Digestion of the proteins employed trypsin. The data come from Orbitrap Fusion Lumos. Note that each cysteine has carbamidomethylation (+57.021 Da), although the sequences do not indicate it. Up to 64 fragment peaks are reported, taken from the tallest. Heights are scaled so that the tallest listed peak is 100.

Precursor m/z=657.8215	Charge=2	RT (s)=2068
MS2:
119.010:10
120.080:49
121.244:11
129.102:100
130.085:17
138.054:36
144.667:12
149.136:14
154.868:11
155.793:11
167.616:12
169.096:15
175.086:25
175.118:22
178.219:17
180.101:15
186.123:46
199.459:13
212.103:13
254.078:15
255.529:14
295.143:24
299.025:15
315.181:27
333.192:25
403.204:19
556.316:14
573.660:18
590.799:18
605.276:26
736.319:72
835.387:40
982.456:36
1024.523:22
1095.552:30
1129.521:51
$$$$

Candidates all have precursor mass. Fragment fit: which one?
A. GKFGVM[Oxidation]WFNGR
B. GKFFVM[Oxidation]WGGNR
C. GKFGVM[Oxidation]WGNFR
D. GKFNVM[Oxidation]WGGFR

Pick B, GKFFVM[Oxidation]WGGNR.

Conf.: 0.95
What each peak is: {"736.319": "y6+", "1129.521": "y9+", "120.080": "imm F", "186.123": "b2+", "835.387": "y7+", "982.456": "y8+", "315.181": "b3-H2O+", "333.192": "b3+", "295.143": "y5++", "175.118": "y1+", "403.204": "y4+", "169.096": "b2-NH3+"}